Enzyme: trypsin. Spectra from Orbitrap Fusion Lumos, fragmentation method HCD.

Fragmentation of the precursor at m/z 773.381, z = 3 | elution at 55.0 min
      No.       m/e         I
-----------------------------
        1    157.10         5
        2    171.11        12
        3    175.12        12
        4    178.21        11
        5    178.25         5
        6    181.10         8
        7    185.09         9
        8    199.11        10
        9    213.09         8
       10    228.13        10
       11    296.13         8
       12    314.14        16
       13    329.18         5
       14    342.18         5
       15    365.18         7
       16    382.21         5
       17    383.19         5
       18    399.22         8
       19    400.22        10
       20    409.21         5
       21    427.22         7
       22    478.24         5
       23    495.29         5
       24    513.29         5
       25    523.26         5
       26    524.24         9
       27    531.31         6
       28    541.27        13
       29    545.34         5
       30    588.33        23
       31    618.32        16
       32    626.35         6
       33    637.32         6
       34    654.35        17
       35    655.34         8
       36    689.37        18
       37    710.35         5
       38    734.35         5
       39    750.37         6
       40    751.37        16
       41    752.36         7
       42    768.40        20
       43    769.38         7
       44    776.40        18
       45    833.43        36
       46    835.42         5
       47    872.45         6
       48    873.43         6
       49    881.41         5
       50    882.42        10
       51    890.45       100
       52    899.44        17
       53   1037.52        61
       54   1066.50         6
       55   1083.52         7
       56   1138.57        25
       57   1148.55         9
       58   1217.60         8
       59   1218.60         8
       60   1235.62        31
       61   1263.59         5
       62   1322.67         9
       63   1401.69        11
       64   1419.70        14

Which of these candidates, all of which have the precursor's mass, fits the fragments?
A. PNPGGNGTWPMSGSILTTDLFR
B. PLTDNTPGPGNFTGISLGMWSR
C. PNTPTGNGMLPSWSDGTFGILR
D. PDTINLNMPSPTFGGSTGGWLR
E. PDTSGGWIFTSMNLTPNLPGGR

Answer: D, PDTINLNMPSPTFGGSTGGWLR.

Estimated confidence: almost certain, 99%
Peaks accounted for: 890.45 [y9], 1037.52 [y10], 833.43 [y8], 1235.62 [y12], 1138.57 [y11], 588.33 [y5], 768.40 [b7], 689.37 [y6], 776.40 [y7], 899.44 [b8], 654.35 [b6], 618.32 [y12^2], 314.14 [b3], 751.37 [b7-17], 1419.70 [y14], 541.27 [b5], 175.12 [y1], 171.11 [int. PT-28], 1401.69 [y14-18], 882.42 [b8-17], 199.11 [int. PT], 228.13 [int. IN], 185.09 [a2], 524.24 [b5-17], 1322.67 [y13], 1218.60 [y12-17], 1217.60 [y12-18], 181.10 [int. PT-18], 399.22 [a4], 213.09 [b2], 296.13 [b3-18], 1083.52 [b10], 427.22 [b4], 637.32 [b6-17], 1066.50 [b10-17], 750.37 [b7-18], 872.45 [y9-18], 626.35 [a6], 873.43 [y9-17], 531.31 [y4], 342.18 [int. NLN], 881.41 [b8-18], 409.21 [b4-18], 329.18 [int. TIN], 710.35 [y14^2], 523.26 [b5-18], 1263.59 [b12-18]